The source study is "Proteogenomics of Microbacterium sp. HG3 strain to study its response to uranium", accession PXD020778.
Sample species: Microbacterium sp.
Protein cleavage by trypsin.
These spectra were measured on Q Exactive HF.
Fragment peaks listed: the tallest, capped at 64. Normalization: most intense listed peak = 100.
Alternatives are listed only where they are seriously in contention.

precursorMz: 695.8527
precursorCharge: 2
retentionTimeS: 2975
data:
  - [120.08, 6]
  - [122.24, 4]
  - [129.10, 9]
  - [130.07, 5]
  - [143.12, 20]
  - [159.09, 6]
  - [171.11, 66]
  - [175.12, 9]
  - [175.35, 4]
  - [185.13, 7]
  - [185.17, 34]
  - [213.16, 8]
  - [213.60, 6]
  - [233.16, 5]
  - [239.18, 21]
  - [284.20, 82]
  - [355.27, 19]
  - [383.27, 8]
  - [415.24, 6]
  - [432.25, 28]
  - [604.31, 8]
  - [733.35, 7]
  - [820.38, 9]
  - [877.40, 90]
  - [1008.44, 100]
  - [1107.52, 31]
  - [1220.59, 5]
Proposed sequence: VALVMGSEGDGLSR (0.99)
Elemental formula: C57H99N17O21S | Calculated monoisotopic mass: 1389.6922 Da | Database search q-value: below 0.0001 | Stretches of unproven order: V1-A2, G9-D10, G11-S13
Assigned peaks:
175.12: y1
432.25: y4
604.31: y6
733.35: y7
820.38: y8
877.40: y9
1008.44: y10
1107.52: y11
1220.59: y12
171.11: b2
284.20: b3
383.27: b4
143.12: a2
355.27: a4
185.13: AL internal
185.17: LV-CO internal
213.16: LV internal
415.24: ALVM internal